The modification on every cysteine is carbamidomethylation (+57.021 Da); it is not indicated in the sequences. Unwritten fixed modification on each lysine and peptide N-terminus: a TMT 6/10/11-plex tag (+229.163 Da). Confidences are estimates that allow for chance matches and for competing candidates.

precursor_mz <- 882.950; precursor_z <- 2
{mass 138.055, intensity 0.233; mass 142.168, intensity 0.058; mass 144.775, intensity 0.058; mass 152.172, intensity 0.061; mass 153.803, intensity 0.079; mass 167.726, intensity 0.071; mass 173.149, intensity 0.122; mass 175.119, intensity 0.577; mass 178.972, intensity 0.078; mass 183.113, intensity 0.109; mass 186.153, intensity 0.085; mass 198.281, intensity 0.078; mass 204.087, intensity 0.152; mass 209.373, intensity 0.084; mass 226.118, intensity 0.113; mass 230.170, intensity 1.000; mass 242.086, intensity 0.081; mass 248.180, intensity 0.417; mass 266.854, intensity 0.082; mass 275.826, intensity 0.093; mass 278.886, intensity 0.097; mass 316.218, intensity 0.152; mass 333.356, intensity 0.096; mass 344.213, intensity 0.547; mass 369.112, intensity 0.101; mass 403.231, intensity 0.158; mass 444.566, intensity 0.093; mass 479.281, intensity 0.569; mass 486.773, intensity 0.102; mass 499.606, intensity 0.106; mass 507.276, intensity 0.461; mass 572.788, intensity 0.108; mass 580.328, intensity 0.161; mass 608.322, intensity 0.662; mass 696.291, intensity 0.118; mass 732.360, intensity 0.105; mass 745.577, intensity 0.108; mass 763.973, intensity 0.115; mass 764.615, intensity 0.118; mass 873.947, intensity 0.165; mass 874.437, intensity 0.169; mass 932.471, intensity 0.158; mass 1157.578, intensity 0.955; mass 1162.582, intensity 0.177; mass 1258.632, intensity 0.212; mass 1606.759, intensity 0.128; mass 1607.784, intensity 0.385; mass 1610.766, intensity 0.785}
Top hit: NYTPQLSEAEVER (99%)
Molecular formula: C73[13C]4H122N19[15N]O27 | Calculated mass: 1763.8893 Da | Cleavages seen: 8 of 12 | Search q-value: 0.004 | Protein match: Neutrophil collagenase (MMP8, P22894) | Organism: Homo sapiens | Precursor neutral mass: 1763.885 Da | Order taken from the database: P4-Q5, L6-S7, A9-E10, V11-E12
Ion assignments:
{mass 138.055, intensity 0.233, label n/a; mass 142.168, intensity 0.058, label n/a; mass 144.775, intensity 0.058, label n/a; mass 152.172, intensity 0.061, label n/a; mass 153.803, intensity 0.079, label n/a; mass 167.726, intensity 0.071, label n/a; mass 173.149, intensity 0.122, label n/a; mass 175.119, intensity 0.577, label y1; mass 178.972, intensity 0.078, label n/a; mass 183.113, intensity 0.109, label n/a; mass 186.153, intensity 0.085, label n/a; mass 198.281, intensity 0.078, label n/a; mass 204.087, intensity 0.152, label n/a; mass 209.373, intensity 0.084, label n/a; mass 226.118, intensity 0.113, label int(PQ); mass 230.170, intensity 1.000, label tag ion; mass 242.086, intensity 0.081, label n/a; mass 248.180, intensity 0.417, label n/a; mass 266.854, intensity 0.082, label n/a; mass 275.826, intensity 0.093, label n/a; mass 278.886, intensity 0.097, label n/a; mass 316.218, intensity 0.152, label a1; mass 333.356, intensity 0.096, label n/a; mass 344.213, intensity 0.547, label b1; mass 369.112, intensity 0.101, label n/a; mass 403.231, intensity 0.158, label y3; mass 444.566, intensity 0.093, label n/a; mass 479.281, intensity 0.569, label a2; mass 486.773, intensity 0.102, label n/a; mass 499.606, intensity 0.106, label n/a; mass 507.276, intensity 0.461, label b2; mass 572.788, intensity 0.108, label n/a; mass 580.328, intensity 0.161, label a3; mass 608.322, intensity 0.662, label b3; mass 696.291, intensity 0.118, label n/a; mass 732.360, intensity 0.105, label y6; mass 745.577, intensity 0.108, label n/a; mass 763.973, intensity 0.115, label n/a; mass 764.615, intensity 0.118, label n/a; mass 873.947, intensity 0.165, label parent-18^2; mass 874.437, intensity 0.169, label parent-17^2; mass 932.471, intensity 0.158, label y8; mass 1157.578, intensity 0.955, label y10; mass 1162.582, intensity 0.177, label b8; mass 1258.632, intensity 0.212, label y11; mass 1606.759, intensity 0.128, label n/a; mass 1607.784, intensity 0.385, label n/a; mass 1610.766, intensity 0.785, label n/a}

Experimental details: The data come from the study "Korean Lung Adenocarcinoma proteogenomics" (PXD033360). The sample material stems from Homo sapiens. Recorded for this sample: material: lung tissue; clinical group: never-smoker lung adenocarcinoma without EGFR or ALK alteration; extract: tryptic peptides, high-pH reversed-phase fraction, global proteome; fraction: 17. The peptides result from digestion with trypsin. Which instrument and fragmentation? Q Exactive and HCD.